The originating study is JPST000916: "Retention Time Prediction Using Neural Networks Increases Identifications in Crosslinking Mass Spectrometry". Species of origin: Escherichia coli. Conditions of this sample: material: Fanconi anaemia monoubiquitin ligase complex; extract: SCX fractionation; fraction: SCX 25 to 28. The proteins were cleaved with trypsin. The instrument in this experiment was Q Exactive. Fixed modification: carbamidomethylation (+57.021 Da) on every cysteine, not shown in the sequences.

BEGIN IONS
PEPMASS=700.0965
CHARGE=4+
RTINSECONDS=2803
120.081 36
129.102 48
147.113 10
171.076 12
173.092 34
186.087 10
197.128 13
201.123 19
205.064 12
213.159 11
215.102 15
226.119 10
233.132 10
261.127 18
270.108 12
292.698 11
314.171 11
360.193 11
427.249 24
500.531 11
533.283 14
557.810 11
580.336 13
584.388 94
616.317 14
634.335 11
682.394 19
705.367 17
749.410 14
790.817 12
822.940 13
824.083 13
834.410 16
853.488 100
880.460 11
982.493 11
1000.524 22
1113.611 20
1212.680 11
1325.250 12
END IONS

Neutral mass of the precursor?
(m/z − 1.00728) × 4 = 2796.357 Da.

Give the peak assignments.
147.113 = y1 +K; 584.388 = y5; 292.698 = y5^2; 853.488 = y8 +PGD; 427.249 = y8^2; 1000.524 = y9 +M(ox); 1113.611 = y10 +L; 1212.680 = y11 +V; 749.410 = y14^2 +ADV; 822.940 = y15^2 +F; 880.460 = y16^2 +D; 982.493 = y18^2 +M(ox)G; 173.092 = b2 +AT; 634.335 = b6; 705.367 = b7 +A; 834.410 = b8 +E; 129.102 = y1-H2O; 201.123 = y2-NH3; 682.394 = y6-NH3; 616.317 = b6-H2O; 186.087 = int. NA; 205.064 = int. M(ox)G; 213.159 = int. VL; 215.102 = int. DV; 233.132 = int. LM(ox)-CO; 261.127 = int. LM(ox); 270.108 = int. PGD; 314.171 = int. DVV; 360.193 = int. VLM(ox); 533.283 = int. PHINA; 120.081 = imm. F

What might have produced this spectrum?
ATPHINAEM(ox)GDFADVVLM(ox)PGDPLRAK
Probability: 0.99
Other possibilities: none

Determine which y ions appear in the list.
y1, y5, y8, y9, y10, y11, y14, y15, y16 and y18.

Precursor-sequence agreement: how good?
Calculation gives m/z 700.0966, hence an error of -0.2 ppm.